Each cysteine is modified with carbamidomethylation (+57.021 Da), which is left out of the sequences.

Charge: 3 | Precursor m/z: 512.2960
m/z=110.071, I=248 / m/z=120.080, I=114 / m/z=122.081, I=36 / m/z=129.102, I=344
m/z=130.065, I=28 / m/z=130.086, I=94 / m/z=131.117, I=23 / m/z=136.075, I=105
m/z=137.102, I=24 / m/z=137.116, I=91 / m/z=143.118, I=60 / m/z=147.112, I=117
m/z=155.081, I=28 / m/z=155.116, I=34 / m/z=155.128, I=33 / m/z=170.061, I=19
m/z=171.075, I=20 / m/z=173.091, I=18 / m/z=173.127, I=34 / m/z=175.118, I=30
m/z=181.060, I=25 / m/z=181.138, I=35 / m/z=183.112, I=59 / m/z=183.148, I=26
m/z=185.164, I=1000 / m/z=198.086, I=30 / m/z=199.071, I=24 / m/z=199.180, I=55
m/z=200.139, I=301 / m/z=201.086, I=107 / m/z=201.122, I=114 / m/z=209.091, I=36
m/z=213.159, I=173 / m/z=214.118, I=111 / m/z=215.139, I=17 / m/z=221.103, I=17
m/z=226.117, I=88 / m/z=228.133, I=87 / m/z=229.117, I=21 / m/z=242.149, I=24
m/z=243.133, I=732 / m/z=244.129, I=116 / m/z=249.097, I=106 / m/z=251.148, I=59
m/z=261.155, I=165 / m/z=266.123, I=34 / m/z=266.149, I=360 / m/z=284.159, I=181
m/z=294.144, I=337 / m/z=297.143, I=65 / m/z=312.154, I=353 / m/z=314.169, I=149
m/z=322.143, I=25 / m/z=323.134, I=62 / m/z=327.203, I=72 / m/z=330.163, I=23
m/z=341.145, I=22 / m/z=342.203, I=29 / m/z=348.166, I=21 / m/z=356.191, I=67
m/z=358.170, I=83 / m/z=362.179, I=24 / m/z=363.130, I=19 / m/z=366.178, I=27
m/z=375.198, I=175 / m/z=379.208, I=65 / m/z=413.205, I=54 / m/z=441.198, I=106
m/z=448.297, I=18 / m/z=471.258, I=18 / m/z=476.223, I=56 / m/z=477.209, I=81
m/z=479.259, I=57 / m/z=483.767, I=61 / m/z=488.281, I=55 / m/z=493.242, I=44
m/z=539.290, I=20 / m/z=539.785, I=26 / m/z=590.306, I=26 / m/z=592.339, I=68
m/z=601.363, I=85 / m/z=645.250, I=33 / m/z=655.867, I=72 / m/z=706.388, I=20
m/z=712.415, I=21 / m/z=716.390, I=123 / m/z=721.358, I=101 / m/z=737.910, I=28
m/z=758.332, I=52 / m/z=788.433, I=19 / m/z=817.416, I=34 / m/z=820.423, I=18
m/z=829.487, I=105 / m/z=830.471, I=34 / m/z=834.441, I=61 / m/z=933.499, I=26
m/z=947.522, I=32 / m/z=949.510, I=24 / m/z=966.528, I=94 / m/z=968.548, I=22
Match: LVNLQHLDLLNNK at M+1
Match confidence: very likely
Runners-up: none in contention
Modified residues: none | Calculated monoisotopic mass: 1532.8675 Da | Share of listed intensity explained: 37% | Backbone bonds with an ion: 9 of 12 | Protein: Leucine-rich repeat-containing protein 59 (LRRC59, Q96AG4) | Organism: Homo sapiens | Order not fixed by the main ion series: L1-V2, L4-Q5, H6-L7
Explained peaks: 147.112 [y1], 261.155 [y2], 375.198 [y3], 488.281 [y4], 601.363 [y5], 716.390 [y6], 966.528 [y8], 483.767 [y8 2+], 213.159 [b2], 327.203 [b3], 933.499 [b8], 129.102 [y1-H2O], 130.086 [y1-NH3], 244.129 [y2-NH3], 358.170 [y3-NH3], 471.258 [y4-NH3], 949.510 [y8-NH3], 539.290 [y9-NH3 2+], 185.164 [a2], 342.203 [int(LDL)], 356.191 [int(NLQ)], 366.178 [int(HLD)], 379.208 [int(LQH)], 479.259 [int(HLDL)], 110.071 [Imm-H]

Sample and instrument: Species: Homo sapiens. The study searches for proteins that interact with the NADPH oxidase NOX4, which sits in the endoplasmic reticulum. HEK293 cells with and without stable NOX4 overexpression were SILAC-labelled, NOX4 was immunoprecipitated, and heavy and light precipitates were combined. Five experiments were run with forward and reverse label swaps, each gel lane cut into 8 slices. The protease here was trypsin. Fragmentation method: HCD.